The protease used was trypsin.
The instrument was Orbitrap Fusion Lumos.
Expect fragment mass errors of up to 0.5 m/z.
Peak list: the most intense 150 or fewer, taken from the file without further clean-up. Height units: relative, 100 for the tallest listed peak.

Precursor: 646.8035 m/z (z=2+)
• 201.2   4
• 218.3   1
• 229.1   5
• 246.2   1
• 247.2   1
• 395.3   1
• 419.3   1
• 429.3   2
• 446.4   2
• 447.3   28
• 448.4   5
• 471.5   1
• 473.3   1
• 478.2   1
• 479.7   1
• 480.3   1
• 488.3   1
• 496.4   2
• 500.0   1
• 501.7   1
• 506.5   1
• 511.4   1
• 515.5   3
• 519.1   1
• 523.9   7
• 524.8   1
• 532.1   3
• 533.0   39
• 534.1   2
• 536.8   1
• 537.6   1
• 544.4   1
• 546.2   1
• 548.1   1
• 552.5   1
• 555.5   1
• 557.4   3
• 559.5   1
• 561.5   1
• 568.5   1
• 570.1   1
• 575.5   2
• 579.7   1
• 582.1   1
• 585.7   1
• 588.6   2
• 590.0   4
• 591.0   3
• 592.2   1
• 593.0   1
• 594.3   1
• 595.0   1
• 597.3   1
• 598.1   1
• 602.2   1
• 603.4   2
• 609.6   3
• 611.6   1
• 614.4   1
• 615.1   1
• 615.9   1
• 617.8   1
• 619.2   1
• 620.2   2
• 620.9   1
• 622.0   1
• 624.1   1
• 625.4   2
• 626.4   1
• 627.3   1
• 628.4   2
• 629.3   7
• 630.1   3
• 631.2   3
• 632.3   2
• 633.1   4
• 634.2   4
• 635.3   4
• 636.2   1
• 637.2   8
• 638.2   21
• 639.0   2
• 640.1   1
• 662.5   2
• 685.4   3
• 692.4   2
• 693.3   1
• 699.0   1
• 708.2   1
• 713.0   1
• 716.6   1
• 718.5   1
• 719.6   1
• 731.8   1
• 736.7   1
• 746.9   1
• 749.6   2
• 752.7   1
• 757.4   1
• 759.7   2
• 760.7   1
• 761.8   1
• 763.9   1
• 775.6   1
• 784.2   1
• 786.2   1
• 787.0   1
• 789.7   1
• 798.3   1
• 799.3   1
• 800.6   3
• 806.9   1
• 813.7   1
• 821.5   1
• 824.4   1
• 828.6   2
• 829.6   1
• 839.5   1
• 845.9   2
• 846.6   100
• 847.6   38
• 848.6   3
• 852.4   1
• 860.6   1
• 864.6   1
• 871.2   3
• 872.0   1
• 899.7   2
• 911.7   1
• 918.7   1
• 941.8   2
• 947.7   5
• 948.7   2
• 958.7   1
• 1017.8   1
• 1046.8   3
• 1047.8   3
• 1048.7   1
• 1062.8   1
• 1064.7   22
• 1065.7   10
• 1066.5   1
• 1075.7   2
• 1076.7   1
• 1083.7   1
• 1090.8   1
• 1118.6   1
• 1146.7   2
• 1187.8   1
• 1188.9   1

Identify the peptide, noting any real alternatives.
DIW(diox)PSSEEVAK
Reliability: 90%

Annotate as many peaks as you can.
662.5 y6 | 749.6 y7 | 846.6 y8 | 1064.7 y9 | 533.0 y9^2 | 229.1 b2 | 447.3 b3 | 1075.7 b9 | 557.4 y5-H2O | 638.2 prec-H2O^2 | 448.4 b3+i | 847.6 y8+i | 1065.7 y9+i | 1076.7 b9+i

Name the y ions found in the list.
y6, y7, y8 and y9.